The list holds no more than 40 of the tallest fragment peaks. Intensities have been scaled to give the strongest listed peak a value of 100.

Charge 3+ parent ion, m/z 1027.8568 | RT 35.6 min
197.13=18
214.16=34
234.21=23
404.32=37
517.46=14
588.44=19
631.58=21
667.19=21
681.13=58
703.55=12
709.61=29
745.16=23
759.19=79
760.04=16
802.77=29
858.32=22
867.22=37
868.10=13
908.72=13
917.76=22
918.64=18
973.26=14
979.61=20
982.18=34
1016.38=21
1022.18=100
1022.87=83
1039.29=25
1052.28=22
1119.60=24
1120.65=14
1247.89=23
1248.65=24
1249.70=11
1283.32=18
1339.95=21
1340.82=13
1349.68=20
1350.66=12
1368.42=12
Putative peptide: GRPGPLGKESPGQVGVSETENSSQDALGLSK, probability 99%
Modified residues: none
Chemical formula: C128H213N39O49
Error: +3.6 ppm
Matched intensity: 79%
Bond coverage: 17 of 30
Protein: Liprin-alpha 1 (Ppfia1, B8QI33)
Position in protein: 851-881
Species: Mus musculus
Order not shown by the fragments: G1-R2, P3-S10, P11-Q13, S22-Q24, S30-K31
Matched peaks: 1022.18 precursor-H2O+++, 759.19 b16++, 681.13 b14++, 404.32 y4+, 867.22 b18++, 214.16 b2+, 982.18 b20++, 709.61 b15++, 802.77 b17++, 1039.29 b21++, 1119.60 y11+, 1248.65 y12+, 1247.89 b25++, 234.21 y2+, 917.76 b19++, 1052.28 y21++, 631.58 b13++, 1339.95 b27++, 979.61 b10+, 1349.68 y13+, 588.44 y6+, 197.13 b2-NH3+, 1283.32 b26++, 517.46 y5+, 1120.65 y11+ isotope, 973.26 b20-H2O++ or b30-H2O+++, 908.72 b19-H2O++, 703.55 y7+, 1350.66 y13+ isotope, 1368.42 b28++, 1249.70 y12+ isotope

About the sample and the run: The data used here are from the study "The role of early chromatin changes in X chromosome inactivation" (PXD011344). The sample is from Mus musculus. The sample: strain: TX1072 female embryonic stem cell line or derived clone; material: embryonic stem cell nuclear extract; extract: anti-FLAG immunoprecipitation, on-bead digest. The enzyme used for digestion was trypsin. The fragmentation method was HCD, and the measurements were made on Orbitrap Fusion. Low-resolution MS/MS; allow 0.5 m/z on fragment masses.